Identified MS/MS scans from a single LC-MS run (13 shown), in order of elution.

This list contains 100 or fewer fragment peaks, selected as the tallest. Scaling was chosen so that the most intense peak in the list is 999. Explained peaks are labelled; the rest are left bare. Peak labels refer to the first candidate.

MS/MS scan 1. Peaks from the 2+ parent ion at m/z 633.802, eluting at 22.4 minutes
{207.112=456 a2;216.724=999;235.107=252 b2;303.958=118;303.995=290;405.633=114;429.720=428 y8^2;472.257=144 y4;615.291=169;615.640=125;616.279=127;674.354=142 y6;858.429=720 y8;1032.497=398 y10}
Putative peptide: AYSSPSTTPEAR 90%

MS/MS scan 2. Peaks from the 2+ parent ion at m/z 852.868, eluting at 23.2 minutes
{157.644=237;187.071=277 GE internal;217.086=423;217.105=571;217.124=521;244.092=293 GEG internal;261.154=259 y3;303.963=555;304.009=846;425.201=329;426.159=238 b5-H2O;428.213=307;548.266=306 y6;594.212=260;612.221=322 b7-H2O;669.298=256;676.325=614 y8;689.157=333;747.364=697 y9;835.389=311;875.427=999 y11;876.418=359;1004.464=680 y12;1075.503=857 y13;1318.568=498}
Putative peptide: EAGEGGEAEGAAGASAEGGK 90%

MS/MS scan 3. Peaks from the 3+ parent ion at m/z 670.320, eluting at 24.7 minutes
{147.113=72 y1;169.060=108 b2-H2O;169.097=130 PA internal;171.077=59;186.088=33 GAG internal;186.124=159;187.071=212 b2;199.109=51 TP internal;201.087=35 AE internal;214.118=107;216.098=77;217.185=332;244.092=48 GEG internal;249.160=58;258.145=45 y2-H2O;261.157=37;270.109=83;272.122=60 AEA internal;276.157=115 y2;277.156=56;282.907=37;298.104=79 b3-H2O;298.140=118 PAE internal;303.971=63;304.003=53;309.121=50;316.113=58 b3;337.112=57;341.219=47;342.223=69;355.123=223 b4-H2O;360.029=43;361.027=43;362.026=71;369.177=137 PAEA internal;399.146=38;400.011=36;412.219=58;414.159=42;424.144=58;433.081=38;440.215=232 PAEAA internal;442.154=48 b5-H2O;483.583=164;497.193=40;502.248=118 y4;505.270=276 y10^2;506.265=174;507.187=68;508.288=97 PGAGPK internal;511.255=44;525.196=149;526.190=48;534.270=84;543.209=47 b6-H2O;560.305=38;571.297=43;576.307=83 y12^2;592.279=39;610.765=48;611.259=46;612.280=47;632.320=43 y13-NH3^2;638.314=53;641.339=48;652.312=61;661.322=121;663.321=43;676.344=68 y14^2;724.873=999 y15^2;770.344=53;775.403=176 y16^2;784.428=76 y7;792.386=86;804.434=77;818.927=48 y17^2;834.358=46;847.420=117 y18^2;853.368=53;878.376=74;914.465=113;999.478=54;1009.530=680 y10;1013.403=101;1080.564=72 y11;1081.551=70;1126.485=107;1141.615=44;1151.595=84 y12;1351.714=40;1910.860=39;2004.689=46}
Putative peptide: EGEGSTPAEAAPGAGPKPEEK 99%

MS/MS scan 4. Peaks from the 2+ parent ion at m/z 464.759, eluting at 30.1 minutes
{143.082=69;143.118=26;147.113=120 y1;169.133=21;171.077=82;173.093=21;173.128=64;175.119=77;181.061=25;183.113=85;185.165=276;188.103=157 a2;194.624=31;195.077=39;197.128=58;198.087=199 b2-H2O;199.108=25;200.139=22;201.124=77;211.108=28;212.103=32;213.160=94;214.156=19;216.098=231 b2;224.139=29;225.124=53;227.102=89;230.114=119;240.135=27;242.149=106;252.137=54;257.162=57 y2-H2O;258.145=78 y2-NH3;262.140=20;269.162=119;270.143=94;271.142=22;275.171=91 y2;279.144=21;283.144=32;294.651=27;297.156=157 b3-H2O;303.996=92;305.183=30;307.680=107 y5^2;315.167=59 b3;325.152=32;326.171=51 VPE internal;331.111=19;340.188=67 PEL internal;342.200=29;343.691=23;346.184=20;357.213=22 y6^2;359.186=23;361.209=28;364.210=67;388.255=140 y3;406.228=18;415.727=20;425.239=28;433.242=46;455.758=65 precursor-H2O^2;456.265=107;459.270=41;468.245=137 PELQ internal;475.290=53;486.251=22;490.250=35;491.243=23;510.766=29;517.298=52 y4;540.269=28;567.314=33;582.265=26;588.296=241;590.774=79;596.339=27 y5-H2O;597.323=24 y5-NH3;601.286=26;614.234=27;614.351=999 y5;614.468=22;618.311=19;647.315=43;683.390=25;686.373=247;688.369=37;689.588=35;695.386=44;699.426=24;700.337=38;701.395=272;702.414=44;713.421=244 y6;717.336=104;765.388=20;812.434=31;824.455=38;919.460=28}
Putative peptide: NTVPELQK 99%

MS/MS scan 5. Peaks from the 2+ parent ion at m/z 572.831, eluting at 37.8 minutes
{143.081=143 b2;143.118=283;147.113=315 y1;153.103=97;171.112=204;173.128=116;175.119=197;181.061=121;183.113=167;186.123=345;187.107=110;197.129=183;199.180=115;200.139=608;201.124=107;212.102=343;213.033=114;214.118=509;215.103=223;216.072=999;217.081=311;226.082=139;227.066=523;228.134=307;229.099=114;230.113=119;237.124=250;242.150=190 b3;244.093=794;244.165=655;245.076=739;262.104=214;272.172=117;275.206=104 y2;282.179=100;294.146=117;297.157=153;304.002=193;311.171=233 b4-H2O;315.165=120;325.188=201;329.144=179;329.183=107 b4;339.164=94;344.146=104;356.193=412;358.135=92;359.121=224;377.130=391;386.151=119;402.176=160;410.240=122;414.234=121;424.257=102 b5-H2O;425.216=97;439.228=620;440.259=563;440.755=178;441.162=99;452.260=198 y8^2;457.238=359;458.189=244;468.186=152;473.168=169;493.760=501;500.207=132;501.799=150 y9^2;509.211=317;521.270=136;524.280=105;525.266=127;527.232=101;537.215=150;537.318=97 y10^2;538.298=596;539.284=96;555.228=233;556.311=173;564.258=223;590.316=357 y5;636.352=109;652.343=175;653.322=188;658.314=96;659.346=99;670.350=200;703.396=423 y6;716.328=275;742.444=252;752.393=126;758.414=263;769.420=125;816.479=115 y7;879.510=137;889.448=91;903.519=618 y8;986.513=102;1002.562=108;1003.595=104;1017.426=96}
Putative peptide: AAVSLLGEEKK 90%

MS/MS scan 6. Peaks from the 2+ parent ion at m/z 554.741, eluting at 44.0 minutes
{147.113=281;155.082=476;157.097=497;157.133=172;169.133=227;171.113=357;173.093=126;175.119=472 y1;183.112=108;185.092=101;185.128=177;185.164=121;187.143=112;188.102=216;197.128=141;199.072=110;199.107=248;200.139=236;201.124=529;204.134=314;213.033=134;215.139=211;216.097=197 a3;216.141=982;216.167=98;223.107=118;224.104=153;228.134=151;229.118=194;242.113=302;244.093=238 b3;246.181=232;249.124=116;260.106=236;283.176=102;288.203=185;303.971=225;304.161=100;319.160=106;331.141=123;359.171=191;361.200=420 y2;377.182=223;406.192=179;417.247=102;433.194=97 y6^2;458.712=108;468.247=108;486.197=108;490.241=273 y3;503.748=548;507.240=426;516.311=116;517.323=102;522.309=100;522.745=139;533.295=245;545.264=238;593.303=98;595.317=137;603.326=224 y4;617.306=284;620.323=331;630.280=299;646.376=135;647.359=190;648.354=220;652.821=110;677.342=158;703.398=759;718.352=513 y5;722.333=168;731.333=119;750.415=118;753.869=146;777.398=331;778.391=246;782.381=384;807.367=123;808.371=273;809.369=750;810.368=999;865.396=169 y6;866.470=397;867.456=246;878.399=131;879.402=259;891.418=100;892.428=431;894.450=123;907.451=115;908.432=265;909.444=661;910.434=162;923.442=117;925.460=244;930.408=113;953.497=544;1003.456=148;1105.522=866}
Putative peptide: AGDM[Oxidation]DLEWR 90%
Likely co-fragmented peptide: GPSYGLSAEVK (2+), giving 147.113 is y1, 155.082 is b2, 242.113 is b3, 246.181 is y2, 533.295 is y5, 646.376 is y6, 703.398 is y7, 953.497 is y9

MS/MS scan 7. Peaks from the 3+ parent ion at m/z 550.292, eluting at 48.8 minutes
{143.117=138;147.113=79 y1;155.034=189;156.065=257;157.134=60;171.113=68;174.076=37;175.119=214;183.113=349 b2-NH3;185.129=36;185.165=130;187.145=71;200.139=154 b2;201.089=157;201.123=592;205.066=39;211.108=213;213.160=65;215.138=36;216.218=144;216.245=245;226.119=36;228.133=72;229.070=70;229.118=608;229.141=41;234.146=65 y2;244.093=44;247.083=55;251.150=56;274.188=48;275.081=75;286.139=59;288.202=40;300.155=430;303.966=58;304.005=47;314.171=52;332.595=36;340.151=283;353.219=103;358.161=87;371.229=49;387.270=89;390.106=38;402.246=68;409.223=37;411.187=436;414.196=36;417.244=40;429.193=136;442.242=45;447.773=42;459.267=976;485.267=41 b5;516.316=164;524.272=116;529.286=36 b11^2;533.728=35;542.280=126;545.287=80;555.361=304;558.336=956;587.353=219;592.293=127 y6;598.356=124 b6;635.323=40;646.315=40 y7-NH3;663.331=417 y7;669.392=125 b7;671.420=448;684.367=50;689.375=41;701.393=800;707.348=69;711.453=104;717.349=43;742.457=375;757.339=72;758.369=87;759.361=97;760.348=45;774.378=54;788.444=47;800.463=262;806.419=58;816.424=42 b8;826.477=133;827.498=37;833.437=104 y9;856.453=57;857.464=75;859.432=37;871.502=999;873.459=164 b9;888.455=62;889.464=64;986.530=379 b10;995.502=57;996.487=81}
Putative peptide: KADIGIAM[Oxidation]GIAGSDVSK 90%
Likely co-fragmented peptide: NC[Carbamidomethyl]DGVPALVR (2+), giving 175.119 is y1, 274.188 is y2, 275.081 is b2, 387.270 is y3, 390.106 is b3, 555.361 is y5, 711.453 is y7, 826.477 is y8

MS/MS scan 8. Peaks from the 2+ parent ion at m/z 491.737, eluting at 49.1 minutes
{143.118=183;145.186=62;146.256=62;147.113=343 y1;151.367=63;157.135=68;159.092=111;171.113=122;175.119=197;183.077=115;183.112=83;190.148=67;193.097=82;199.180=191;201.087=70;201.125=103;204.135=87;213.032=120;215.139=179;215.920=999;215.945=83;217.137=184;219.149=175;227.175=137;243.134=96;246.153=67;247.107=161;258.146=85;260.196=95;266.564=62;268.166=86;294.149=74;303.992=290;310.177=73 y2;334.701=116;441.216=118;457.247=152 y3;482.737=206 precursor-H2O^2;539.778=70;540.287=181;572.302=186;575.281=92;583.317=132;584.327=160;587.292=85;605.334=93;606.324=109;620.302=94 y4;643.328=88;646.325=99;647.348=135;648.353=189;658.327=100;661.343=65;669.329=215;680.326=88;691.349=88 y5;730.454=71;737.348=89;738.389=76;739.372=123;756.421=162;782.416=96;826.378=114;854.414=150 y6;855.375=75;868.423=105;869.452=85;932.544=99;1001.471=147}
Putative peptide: QYAYFYK 90%

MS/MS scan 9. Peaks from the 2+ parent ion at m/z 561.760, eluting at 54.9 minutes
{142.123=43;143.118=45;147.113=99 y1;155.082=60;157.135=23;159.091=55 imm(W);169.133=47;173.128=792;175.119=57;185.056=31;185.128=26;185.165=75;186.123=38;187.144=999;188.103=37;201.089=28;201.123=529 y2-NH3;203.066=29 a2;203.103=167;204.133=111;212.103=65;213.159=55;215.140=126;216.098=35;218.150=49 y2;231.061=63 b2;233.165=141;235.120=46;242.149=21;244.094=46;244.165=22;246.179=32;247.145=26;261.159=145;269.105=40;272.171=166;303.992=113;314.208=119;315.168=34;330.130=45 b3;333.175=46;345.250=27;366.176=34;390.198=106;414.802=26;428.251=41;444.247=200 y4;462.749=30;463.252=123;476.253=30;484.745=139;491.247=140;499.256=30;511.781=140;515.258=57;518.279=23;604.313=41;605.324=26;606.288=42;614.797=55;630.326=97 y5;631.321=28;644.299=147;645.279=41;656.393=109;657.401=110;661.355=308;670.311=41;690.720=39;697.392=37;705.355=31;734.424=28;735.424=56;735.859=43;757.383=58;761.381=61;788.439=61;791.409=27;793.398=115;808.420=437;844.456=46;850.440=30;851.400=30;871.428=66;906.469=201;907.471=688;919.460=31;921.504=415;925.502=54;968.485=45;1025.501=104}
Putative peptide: DDVYWPEAK 90%
Likely co-fragmented peptide: TVIFVATGEGK (2+), giving 204.133 is y2, 314.208 is b3, 333.175 is y3, 390.198 is y4, 491.247 is y5, 661.355 is y7, 808.420 is y8, 921.504 is y9

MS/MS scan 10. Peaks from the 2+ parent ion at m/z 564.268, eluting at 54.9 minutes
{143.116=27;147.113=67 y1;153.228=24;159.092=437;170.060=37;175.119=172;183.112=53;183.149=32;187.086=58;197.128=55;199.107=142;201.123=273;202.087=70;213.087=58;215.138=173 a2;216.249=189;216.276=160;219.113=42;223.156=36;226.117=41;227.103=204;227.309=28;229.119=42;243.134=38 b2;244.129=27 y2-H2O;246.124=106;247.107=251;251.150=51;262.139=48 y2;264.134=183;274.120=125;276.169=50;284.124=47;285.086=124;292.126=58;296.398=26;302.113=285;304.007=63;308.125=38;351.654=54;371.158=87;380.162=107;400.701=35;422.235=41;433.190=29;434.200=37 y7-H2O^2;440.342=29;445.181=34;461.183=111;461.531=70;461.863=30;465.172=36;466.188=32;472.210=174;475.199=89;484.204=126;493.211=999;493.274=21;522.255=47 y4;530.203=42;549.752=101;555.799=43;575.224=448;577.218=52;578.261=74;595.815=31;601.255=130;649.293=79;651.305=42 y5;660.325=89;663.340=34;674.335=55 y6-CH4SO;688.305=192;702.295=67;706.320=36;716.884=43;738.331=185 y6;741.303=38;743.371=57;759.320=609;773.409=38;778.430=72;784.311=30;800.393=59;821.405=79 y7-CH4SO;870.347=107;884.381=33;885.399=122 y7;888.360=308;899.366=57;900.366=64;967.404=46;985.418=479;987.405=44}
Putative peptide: ELFSEM[Oxidation]LDK 90%
Likely co-fragmented peptide: QYWDIPEGTEC[Carbamidomethyl]HR (3+), giving 175.119 is y1, 292.126 is b2, 472.210 is y3, 702.295 is y5, 706.320 is b5, 759.320 is y6, 888.360 is y7, 985.418 is y8

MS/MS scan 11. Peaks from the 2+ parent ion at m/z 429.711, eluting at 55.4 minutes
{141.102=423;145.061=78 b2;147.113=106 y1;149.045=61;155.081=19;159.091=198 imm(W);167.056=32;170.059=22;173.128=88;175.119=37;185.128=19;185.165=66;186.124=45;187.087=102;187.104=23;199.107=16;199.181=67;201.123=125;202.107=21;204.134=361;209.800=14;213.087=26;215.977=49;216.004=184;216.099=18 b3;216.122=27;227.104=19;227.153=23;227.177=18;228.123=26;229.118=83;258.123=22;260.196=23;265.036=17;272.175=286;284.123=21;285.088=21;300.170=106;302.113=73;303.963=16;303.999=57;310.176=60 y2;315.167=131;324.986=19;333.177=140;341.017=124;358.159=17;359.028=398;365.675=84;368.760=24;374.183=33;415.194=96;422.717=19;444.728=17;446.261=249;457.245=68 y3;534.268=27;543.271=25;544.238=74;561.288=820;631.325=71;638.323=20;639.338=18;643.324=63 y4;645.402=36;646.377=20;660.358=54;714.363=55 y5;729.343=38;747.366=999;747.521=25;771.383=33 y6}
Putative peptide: SGAWFYK 90%

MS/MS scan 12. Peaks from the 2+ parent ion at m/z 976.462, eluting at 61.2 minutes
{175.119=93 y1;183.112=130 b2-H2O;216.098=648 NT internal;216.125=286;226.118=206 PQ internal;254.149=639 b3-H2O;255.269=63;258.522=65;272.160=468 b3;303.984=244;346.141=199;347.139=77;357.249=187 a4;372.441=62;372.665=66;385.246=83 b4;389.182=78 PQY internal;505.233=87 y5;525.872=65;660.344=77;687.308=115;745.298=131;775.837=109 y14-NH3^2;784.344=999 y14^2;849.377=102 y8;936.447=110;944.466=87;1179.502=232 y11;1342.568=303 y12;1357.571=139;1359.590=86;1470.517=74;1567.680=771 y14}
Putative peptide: LSALPQYGC[Carbamidomethyl]IENTGTGDR 90%

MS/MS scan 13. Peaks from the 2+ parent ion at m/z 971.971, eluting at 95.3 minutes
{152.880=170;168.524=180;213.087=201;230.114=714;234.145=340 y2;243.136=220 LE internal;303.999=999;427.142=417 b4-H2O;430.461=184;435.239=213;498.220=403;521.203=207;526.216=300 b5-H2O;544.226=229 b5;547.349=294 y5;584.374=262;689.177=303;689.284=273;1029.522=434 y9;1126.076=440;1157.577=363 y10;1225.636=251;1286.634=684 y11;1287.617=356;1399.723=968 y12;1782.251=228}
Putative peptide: EEEGVLEQGDFYSLLSK 90%

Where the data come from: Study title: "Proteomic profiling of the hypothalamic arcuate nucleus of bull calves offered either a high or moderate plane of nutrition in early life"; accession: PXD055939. This one is from Bos taurus. Sample details: material: hypothalamic arcuate nucleus. The digestion used trypsin. Fragmentation was carried out by HCD, with Q Exactive HF as the instrument.